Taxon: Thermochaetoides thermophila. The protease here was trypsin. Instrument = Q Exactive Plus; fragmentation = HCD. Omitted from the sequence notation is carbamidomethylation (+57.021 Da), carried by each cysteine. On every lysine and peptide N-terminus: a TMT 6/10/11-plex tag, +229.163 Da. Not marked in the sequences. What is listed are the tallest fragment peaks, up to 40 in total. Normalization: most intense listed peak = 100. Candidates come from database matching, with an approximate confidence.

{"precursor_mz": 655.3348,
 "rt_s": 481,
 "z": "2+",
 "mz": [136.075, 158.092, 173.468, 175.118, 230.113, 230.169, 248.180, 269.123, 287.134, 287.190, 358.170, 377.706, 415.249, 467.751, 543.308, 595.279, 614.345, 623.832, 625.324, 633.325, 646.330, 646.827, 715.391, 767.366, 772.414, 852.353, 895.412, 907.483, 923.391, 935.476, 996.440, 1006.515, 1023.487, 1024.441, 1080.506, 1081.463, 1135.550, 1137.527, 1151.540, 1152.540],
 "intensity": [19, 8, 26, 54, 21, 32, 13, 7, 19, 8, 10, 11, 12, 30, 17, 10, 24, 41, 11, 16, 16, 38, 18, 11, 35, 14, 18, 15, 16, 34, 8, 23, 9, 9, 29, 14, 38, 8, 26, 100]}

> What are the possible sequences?
#1 GQQATGYAER 99%

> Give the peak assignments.
| m/z | ion |
|---|---|
| 136.075 | imm Y |
| 158.092 | y1-NH3 |
| 175.118 | y1 |
| 230.113 | int ATG |
| 230.169 | tag ion |
| 287.134 | y2-NH3 |
| 287.190 | b1 |
| 358.170 | y3-NH3 |
| 415.249 | b2 |
| 543.308 | b3 |
| 595.279 | y5 |
| 614.345 | b4 |
| 646.330 | prec-H2O++ |
| 646.827 | prec-NH3++ |
| 715.391 | b5 |
| 767.366 | y7 |
| 772.414 | b6 |
| 907.483 | a7 |
| 935.476 | b7 |
| 1006.515 | b8 |
| 1023.487 | y9 |
| 1135.550 | b9 |

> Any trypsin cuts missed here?
No missed cleavages.

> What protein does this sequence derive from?
alpha-1,2-Mannosidase (CTHT_0042150, G0SAG1, Chaetomium thermophilum), residues 698 to 707.

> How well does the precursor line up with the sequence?
-5.7 ppm, based on a calculated m/z of 655.3385.

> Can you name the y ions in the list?
y1, y5, y7 and y9.